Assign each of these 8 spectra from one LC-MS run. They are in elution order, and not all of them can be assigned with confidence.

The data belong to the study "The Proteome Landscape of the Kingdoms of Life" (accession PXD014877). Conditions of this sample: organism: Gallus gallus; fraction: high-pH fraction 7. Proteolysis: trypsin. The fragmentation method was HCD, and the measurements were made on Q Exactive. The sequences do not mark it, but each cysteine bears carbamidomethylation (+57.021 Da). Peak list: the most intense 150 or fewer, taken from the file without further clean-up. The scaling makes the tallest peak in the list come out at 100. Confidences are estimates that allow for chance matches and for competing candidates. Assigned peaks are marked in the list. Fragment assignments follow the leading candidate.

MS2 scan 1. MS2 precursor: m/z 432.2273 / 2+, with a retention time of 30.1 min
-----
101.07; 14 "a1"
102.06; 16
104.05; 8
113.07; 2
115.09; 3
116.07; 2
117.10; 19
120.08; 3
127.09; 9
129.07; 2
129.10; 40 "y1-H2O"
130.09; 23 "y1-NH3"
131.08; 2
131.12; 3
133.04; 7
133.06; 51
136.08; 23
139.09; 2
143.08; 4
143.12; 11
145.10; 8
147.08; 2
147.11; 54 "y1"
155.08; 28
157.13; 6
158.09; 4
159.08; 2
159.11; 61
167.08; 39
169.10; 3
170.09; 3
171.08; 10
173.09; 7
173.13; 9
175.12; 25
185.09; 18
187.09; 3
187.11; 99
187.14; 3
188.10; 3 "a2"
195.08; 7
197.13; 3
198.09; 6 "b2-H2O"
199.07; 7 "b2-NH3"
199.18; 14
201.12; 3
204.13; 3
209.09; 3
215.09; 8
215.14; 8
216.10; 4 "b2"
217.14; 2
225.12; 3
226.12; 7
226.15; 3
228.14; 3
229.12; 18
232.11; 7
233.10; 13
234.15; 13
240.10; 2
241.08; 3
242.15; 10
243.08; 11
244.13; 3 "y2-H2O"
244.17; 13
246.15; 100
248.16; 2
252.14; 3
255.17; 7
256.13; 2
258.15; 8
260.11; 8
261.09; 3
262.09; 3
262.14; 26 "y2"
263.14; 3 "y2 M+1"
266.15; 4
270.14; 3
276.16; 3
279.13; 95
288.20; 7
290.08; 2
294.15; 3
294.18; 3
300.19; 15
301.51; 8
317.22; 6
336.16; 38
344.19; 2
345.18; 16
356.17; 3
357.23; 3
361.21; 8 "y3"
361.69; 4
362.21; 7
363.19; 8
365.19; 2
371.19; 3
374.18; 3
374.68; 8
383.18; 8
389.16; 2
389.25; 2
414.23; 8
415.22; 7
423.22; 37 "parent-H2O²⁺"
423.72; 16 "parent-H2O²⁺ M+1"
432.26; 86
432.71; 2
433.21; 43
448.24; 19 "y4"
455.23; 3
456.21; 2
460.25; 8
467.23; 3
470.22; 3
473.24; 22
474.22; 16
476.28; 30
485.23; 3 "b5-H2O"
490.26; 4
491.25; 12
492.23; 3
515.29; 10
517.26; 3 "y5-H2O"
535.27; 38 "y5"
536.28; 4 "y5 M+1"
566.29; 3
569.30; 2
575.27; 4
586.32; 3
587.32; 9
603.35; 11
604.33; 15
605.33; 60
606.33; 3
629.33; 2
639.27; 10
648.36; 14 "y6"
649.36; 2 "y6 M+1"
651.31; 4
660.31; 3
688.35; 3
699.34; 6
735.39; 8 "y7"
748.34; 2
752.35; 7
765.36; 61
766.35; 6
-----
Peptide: QSLSSVDK
Confidence in the match: firm, 98%
Lower-ranked matches: none
Intensity explained: 18%
Source protein: ARF guanine nucleotide exchange factor 2 (ARFGEF2, A0A8V0ZYW9)

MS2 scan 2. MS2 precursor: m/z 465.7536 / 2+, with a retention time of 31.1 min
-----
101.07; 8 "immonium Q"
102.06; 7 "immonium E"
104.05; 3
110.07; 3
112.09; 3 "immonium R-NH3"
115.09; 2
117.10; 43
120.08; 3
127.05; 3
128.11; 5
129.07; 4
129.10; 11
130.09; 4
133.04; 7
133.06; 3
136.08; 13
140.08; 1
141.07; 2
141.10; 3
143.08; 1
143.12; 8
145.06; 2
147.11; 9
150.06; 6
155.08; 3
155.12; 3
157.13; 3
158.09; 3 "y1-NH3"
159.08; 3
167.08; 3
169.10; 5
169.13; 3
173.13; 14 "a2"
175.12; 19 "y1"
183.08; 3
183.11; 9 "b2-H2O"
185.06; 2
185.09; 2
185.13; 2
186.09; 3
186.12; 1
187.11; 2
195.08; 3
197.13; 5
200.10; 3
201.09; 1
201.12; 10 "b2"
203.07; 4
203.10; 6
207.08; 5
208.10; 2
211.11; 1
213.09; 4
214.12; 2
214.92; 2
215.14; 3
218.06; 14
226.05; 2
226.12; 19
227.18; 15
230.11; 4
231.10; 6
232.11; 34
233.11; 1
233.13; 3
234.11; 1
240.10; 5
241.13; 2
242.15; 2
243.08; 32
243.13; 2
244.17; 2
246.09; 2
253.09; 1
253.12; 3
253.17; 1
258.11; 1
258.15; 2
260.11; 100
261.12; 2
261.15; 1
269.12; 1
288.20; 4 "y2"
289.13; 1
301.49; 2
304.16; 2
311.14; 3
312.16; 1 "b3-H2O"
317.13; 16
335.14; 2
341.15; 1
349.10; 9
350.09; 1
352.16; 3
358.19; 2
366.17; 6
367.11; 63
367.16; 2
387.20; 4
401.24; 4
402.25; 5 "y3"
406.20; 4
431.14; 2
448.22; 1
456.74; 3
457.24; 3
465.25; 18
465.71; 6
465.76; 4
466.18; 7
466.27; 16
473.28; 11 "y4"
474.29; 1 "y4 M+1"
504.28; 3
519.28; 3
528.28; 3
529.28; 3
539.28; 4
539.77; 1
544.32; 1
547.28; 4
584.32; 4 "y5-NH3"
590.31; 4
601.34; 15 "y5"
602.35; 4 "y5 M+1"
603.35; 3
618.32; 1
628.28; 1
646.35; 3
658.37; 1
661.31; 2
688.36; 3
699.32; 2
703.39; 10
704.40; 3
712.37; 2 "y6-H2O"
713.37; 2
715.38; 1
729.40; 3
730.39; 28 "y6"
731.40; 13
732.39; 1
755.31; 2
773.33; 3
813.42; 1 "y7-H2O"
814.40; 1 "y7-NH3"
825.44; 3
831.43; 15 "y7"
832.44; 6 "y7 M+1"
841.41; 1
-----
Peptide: VTEQANIR
Confidence in the match: firm, 99%
Lower-ranked matches: none
Intensity explained: 19%
Source protein: Guanine nucleotide exchange factor subunit RIC1 (RIC1, E1BZU6)

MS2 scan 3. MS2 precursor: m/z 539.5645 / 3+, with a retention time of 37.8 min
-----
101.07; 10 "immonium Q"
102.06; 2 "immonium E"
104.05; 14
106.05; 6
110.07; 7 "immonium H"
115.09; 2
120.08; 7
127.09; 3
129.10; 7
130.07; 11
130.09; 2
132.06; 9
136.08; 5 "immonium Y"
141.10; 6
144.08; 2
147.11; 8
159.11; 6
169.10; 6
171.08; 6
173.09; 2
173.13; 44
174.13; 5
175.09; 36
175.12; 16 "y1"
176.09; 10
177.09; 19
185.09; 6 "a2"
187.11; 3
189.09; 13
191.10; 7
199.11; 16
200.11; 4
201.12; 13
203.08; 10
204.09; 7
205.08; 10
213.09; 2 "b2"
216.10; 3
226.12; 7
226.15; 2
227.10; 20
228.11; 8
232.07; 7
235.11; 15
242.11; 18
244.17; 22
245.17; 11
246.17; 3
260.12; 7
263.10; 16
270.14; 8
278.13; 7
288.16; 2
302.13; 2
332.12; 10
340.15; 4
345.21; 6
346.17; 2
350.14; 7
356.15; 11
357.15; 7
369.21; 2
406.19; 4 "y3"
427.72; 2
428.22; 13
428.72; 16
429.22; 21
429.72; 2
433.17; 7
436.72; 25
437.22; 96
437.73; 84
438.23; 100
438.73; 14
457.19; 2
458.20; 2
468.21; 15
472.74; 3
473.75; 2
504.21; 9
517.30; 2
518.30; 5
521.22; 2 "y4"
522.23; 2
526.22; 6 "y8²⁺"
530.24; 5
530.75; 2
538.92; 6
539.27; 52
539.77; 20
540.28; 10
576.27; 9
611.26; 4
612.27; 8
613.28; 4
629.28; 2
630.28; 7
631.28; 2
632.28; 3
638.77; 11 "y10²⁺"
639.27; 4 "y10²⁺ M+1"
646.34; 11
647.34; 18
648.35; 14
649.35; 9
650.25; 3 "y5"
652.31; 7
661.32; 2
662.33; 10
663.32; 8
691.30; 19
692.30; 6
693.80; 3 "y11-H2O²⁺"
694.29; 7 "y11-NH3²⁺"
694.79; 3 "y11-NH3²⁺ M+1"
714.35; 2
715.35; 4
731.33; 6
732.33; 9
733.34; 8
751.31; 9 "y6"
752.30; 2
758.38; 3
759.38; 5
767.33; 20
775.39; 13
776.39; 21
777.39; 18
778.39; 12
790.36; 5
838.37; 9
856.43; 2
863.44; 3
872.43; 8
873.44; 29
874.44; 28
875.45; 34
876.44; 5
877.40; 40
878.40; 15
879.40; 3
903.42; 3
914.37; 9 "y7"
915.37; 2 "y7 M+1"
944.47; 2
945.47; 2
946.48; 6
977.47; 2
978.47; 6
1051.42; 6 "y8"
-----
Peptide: DPQPQHYTEDCAR
Confidence in the match: good, 90%
Lower-ranked matches: none
Intensity explained: 7%
Source protein: SUMO-activating enzyme subunit 1 (CCDC9, A0A8V0Y3F7)

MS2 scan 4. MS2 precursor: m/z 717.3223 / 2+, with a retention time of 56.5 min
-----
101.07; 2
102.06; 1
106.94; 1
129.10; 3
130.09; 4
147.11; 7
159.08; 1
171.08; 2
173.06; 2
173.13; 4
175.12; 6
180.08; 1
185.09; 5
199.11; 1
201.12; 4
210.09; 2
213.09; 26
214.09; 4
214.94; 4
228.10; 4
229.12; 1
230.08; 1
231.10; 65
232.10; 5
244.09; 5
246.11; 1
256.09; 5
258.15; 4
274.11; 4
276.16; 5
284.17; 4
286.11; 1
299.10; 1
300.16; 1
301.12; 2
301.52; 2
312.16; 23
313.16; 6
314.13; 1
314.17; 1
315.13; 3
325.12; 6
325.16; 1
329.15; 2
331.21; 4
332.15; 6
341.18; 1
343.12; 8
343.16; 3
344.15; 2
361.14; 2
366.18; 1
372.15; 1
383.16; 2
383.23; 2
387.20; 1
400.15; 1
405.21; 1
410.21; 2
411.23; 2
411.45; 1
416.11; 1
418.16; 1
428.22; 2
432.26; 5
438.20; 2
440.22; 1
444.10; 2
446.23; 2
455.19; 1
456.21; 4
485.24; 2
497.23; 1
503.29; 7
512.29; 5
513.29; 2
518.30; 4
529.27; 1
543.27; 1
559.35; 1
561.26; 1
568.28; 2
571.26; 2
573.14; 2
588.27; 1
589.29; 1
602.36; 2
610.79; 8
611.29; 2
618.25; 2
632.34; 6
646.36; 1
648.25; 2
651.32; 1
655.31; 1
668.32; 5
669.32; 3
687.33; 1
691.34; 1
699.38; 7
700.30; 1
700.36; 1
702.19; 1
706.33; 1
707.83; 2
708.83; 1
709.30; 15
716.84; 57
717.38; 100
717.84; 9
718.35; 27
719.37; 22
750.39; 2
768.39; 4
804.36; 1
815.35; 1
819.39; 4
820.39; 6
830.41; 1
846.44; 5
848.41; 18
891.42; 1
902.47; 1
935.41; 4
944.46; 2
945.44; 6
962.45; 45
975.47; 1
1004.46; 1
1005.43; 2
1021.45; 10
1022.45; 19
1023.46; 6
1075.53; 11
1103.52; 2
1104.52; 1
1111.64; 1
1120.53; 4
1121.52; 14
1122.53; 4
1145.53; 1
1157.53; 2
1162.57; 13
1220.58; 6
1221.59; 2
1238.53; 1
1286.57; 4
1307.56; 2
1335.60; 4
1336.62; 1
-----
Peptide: none found

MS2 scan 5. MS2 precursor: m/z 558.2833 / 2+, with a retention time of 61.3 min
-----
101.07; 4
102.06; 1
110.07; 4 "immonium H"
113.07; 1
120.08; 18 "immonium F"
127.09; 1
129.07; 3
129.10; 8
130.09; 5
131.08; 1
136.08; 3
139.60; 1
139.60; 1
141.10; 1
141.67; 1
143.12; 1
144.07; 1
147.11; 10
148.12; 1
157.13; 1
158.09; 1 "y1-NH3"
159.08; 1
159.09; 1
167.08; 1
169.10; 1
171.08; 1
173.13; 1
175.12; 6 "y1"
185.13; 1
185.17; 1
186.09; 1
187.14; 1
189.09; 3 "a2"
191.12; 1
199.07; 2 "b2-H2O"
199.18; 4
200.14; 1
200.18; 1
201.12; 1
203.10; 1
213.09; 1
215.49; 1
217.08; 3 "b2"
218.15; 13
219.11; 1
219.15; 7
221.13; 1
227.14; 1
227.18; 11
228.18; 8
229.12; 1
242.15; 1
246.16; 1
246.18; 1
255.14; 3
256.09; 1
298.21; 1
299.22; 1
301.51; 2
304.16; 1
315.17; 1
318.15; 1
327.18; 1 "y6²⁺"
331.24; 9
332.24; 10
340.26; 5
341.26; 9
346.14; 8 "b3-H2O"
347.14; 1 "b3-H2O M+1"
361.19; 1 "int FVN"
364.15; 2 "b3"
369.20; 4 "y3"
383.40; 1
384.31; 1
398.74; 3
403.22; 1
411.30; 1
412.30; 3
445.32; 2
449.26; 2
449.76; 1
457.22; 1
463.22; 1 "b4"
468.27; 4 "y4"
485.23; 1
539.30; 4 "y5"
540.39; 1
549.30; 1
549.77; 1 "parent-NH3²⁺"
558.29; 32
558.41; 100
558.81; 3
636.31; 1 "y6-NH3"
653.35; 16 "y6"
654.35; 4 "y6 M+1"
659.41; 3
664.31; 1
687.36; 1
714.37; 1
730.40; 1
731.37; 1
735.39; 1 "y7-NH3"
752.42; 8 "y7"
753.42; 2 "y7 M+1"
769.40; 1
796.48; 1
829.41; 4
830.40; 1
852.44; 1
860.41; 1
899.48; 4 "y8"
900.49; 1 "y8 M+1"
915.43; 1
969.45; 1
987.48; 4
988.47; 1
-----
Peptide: DTFVNAVGHR
Confidence in the match: firm, 98%
Lower-ranked matches: none
Intensity explained: 24%
Source protein: Enoyl-CoA delta isomerase 1, mitochondrial (ECI1, A0A8V0YYX3)

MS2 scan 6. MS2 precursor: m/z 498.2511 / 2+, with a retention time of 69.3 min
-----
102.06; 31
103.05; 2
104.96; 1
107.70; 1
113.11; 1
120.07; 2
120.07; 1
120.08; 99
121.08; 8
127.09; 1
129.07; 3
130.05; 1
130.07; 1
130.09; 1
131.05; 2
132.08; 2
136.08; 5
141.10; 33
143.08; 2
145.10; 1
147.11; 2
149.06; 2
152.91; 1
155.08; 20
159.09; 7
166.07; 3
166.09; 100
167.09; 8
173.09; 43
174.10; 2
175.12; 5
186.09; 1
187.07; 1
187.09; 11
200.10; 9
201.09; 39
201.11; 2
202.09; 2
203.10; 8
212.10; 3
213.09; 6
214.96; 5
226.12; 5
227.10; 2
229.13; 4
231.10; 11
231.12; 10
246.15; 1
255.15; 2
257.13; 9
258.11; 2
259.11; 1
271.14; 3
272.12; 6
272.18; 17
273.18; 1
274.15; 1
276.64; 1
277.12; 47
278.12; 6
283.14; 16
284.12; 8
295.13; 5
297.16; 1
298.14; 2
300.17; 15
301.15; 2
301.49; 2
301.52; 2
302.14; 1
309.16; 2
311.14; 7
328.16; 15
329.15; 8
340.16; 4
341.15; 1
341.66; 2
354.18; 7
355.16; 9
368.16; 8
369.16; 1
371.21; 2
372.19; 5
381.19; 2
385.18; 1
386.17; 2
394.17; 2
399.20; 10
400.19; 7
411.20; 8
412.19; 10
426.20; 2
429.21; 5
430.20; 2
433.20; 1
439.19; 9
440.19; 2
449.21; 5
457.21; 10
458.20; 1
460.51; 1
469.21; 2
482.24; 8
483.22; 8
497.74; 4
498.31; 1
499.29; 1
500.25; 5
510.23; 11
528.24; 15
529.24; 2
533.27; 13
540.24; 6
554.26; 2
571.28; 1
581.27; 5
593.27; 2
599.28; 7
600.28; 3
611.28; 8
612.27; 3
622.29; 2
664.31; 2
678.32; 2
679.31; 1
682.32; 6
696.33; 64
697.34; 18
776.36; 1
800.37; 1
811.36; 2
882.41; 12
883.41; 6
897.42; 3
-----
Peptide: no reliable match

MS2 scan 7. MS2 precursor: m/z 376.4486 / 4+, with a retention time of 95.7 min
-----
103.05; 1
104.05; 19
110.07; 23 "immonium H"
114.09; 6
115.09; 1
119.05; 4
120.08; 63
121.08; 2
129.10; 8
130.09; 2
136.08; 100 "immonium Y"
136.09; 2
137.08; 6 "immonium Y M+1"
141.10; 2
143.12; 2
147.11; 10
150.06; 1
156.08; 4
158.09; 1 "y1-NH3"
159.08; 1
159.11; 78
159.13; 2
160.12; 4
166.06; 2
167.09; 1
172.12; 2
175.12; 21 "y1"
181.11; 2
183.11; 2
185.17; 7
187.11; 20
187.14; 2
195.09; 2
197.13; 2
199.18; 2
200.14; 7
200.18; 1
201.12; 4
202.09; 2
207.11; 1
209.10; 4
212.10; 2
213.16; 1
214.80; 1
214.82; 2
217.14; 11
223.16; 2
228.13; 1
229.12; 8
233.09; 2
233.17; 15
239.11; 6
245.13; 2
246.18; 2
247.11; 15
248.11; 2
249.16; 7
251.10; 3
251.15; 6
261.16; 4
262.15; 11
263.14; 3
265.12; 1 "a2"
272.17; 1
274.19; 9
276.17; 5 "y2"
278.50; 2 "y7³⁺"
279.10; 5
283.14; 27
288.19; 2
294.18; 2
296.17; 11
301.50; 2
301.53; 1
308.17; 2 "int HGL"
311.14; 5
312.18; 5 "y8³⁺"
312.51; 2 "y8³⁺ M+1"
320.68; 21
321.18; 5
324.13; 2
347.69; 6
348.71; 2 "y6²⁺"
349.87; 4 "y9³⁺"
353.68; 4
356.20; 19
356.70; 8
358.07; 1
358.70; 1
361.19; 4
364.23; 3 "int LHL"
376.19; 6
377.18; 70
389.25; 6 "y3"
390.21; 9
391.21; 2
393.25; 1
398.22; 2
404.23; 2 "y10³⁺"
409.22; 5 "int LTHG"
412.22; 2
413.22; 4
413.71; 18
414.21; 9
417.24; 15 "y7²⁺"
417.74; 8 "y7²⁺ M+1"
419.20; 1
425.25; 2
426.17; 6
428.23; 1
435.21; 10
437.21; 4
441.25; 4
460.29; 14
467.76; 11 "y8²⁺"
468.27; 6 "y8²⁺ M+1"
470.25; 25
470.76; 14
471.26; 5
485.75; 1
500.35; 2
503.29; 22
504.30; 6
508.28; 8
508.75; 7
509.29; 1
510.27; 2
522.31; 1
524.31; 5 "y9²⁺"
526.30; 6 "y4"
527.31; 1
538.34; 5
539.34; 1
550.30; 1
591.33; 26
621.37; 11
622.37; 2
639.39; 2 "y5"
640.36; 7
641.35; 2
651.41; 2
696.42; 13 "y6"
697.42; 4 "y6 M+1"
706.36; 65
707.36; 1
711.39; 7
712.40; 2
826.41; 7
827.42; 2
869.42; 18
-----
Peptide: EYYLTHGLHLTR
Confidence in the match: firm, 99%
Lower-ranked matches: none
Intensity explained: 22%
Source protein: Phosphatidylinositol glycan anchor biosynthesis class U (PIGU, A0A8V0ZZM4)

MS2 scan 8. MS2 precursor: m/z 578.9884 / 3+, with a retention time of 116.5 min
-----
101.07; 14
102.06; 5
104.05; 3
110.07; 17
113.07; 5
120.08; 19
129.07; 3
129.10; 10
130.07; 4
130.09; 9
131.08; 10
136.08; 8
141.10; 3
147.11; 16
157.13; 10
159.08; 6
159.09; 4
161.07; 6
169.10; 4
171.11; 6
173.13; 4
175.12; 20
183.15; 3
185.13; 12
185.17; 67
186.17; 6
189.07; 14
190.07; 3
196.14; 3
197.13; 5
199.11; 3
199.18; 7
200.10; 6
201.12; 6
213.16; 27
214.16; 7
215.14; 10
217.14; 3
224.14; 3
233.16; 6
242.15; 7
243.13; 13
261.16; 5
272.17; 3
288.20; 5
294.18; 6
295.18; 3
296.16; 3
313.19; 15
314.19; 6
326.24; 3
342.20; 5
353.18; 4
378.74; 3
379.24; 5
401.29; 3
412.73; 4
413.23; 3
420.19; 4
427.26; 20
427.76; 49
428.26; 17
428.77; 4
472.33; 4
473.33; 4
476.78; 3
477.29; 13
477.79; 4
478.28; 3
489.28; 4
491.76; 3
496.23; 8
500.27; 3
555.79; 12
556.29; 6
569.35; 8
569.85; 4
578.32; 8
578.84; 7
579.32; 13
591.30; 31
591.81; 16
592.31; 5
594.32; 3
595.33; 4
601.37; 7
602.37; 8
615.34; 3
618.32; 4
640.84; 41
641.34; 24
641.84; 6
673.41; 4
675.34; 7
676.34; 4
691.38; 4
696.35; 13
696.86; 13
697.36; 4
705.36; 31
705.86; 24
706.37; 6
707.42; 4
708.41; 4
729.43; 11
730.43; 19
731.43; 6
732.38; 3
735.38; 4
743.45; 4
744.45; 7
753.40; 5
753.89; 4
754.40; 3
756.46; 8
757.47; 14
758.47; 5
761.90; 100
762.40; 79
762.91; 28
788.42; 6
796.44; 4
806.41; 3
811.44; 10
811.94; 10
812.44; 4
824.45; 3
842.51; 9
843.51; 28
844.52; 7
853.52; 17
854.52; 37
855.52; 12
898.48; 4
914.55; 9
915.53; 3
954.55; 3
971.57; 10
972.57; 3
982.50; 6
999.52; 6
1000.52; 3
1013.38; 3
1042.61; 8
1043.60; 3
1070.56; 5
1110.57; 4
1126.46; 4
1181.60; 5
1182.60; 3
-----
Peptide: unidentified